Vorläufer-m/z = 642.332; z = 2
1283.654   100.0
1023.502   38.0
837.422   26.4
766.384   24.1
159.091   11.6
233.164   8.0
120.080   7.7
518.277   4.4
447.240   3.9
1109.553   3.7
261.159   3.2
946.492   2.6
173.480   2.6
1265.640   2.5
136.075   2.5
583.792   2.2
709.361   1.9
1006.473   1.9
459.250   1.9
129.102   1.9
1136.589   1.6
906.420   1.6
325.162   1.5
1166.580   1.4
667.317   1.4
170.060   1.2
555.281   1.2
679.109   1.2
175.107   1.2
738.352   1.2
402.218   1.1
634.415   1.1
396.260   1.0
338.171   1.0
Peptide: FLWAGGRASYGV - very strong
Mods: none | Monoisotopic mass: 1282.6459 Da | Intensity explained: 92% | Bonds covered: 8 of 11 | Observed mass: 1282.649 Da
Fragment assignments: F immonium = 120.080; Y immonium = 136.075; W immonium = 159.091; y2 = 175.107; a2 = 233.164; b2 = 261.159; y3 = 338.171; b3 = 447.240; b4 = 518.277; b10++ = 555.281; b11++ = 583.792; y7 = 709.361; y8 = 766.384; y9 = 837.422; b9 = 946.492; y10-NH3 = 1006.473; y10 = 1023.502; b10 = 1109.553; y11 = 1136.589; b11 = 1166.580; precursor = 1283.654

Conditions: Species of origin: Homo sapiens. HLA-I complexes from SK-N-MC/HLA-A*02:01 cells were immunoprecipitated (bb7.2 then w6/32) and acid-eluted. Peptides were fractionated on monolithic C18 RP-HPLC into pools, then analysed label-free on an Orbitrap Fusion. Sample details: run type: fraction series; strain: SK-N-MC expressing HLA-A*02:01; material: cells; health: Ewing sarcoma; treatment: untreated; extract: HLA class I peptides (bb7.2 immunoprecipitation); fraction: 7. Protease digestion: not performed. Note that the instrument was Orbitrap Fusion.